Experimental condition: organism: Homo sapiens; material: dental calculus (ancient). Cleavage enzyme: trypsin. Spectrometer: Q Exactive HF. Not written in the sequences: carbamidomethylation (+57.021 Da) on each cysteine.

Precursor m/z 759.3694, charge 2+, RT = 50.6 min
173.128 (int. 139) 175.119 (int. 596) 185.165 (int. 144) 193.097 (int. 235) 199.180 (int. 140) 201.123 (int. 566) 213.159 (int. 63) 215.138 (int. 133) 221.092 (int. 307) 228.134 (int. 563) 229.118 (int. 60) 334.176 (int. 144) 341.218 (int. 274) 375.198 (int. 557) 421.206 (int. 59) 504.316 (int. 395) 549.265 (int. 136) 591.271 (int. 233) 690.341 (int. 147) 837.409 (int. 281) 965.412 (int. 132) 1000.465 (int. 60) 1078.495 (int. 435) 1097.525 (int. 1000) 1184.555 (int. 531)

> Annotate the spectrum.
y9 1097.525; y1 175.119; internal-IS 201.123; y3 375.198; y10 1184.555; b2 221.092; y7 837.409; a2 193.097; y5 591.271; y6 690.341; b3 334.176; internal-IS-CO 173.128; y9 2+ 549.265; y8 1000.465; b4 421.206

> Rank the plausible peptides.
{"GYISPYFVTDAER": "high, 99%"}

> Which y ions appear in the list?
y1, y3, y5, y6, y7, y8, y9 and y10.

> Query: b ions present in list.
b2, b3 and b4.